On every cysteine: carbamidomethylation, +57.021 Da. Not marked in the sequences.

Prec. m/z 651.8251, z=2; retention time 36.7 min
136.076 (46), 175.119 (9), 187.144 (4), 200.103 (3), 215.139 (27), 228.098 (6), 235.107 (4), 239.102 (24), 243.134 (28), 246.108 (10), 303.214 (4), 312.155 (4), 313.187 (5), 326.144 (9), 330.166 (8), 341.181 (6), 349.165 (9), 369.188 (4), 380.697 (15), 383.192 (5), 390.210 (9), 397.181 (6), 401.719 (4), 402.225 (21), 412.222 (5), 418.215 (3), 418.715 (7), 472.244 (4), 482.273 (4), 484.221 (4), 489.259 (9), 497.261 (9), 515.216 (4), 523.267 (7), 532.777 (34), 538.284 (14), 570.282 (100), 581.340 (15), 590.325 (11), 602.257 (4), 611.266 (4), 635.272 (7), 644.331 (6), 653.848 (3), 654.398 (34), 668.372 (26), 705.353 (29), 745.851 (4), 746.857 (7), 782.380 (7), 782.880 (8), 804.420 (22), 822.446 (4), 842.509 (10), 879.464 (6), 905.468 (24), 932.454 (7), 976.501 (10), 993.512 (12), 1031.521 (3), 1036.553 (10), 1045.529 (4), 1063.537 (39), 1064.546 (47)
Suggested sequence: RPDIVSPGGNAYG (0.99)
Modified residues: none | Share of listed intensity explained: 32% | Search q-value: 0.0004 | Protein: Allophycocyanin alpha chain (apcA, Q01951) | Location: 62-74 | Taxon: Synechocystis sp. | Stretches of unproven order: R1-D3, P7-G8, Y12-G13
Explained peaks:
136.076 46 immonium Y
175.119 9 ?
187.144 4 ?
200.103 3 ?
215.139 27 ?
228.098 6 ?
235.107 4 ?
239.102 24 y2
243.134 28 ?
246.108 10 ?
303.214 4 ?
312.155 4 ?
313.187 5 ?
326.144 9 int. PGGN
330.166 8 ?
341.181 6 int. VSPG
349.165 9 ?
369.188 4 b3
380.697 15 ?
383.192 5 ?
390.210 9 ?
397.181 6 int. PGGNA
401.719 4 ?
402.225 21 ?
412.222 5 ?
418.215 3 ?
418.715 7 ?
472.244 4 ?
482.273 4 b4
484.221 4 ?
489.259 9 ?
497.261 9 b10++
515.216 4 ?
523.267 7 ?
532.777 34 b11++
538.284 14 ?
570.282 100 ?
581.340 15 b5
590.325 11 ?
602.257 4 ?
611.266 4 ?
635.272 7 y7
644.331 6 ?
653.848 3 ?
654.398 34 ?
668.372 26 b6
705.353 29 ?
745.851 4 ?
746.857 7 ?
782.380 7 ?
782.880 8 ?
804.420 22 ?
822.446 4 b8
842.509 10 ?
879.464 6 b9
905.468 24 ?
932.454 7 ?
976.501 10 ?
993.512 12 b10
1031.521 3 ?
1036.553 10 a11
1045.529 4 ?
1063.537 39 ?
1064.546 47 b11

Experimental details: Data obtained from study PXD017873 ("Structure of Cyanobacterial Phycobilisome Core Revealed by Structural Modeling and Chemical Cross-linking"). The sample was sourced from Synechocystis sp. PCC 6803 substr. GT-S. Conditions of this sample: treatment: BS3 chemical cross-linking. Peptides were produced with trypsin as the protease. Source instrument: Q Exactive HF.